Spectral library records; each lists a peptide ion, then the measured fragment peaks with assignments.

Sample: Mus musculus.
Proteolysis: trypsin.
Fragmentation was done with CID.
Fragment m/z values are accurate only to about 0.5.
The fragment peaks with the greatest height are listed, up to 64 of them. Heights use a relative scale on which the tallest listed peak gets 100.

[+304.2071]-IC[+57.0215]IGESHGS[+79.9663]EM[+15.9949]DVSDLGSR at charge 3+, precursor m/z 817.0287
432.32	21	y4
433.36	9	?
537.22	5	?
542.97	4	?
551.68	15	b7 2+
579.95	9	b8 2+
614.57	9	b9-H3PO4 2+
634.21	9	y6
635.23	7	?
662.88	4	?
679.19	15	b10-H3PO4 2+
691.28	4	b3
725.52	6	?
728.98	6	?
733.43	15	y7
735.36	5	?
738.07	18	y14-H3PO4 2+
742.50	4	?
743.68	8	y13 2+
745.55	4	?
747.65	5	?
748.52	5	?
752.42	11	b11-H3PO4 2+
753.20	4	?
757.14	11	?
757.90	8	?
763.42	100	?
764.73	4	?
768.30	13	?
769.72	8	?
772.93	4	?
790.15	10	?
791.10	9	?
792.57	15	b11-H2O 2+
793.39	9	?
795.26	5	?
796.04	73	?
797.53	5	?
798.69	4	?
799.44	7	?
802.00	6	?
802.85	5	?
805.40	20	?
808.25	6	?
826.86	5	?
858.78	6	b12 2+
859.57	11	?
860.94	4	?
877.21	13	?
878.37	12	?
909.03	5	?
910.17	4	?
929.08	11	?
960.21	5	?
960.93	19	?
964.45	7	b6
965.52	5	b6 isotope
995.73	4	?
1009.88	13	b15 2+
1066.23	4	?
1067.45	5	?
1096.96	9	?
1098.76	8	?
1250.69	5	?
Match probability: 0.98

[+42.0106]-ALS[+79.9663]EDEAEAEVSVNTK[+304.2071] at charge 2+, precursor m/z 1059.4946
366.17	14	a3
451.32	14	y1
648.44	15	y3-H2O
649.39	7	?
666.41	41	y3
740.24	9	b7-H3PO4
765.43	16	y4
767.07	9	b6
834.48	13	y5-H2O
838.18	14	b7
852.49	70	y5
853.54	7	y5 isotope
869.18	11	?
940.24	14	?
945.40	7	?
951.45	23	y6
960.48	13	?
961.36	15	?
967.07	26	?
968.38	8	?
984.24	7	?
994.42	9	?
1014.89	9	?
1016.04	9	?
1019.67	8	?
1020.40	7	b9-H2O
1021.35	26	?
1024.32	7	?
1027.18	100	?
1030.12	16	?
1031.22	9	?
1032.88	19	?
1034.89	11	?
1035.54	13	?
1037.43	7	?
1038.36	18	b9
1039.42	16	?
1041.26	12	?
1041.88	18	?
1042.78	12	?
1043.60	9	?
1044.27	8	?
1045.20	9	?
1045.90	8	?
1047.46	9	?
1069.48	10	b10-H3PO4
1080.59	12	y7
1115.44	10	?
1151.38	9	?
1152.11	11	?
1167.36	23	b10
1168.61	14	?
1188.47	20	?
1189.40	14	?
1196.09	7	?
1266.47	40	b11
1267.59	13	b11 isotope
1280.91	9	?
1353.25	8	?
1354.45	12	?
1408.31	12	?
1434.53	21	b13-H2O
1435.50	7	b13-H2O isotope
1667.61	8	b15
Match probability: 0.99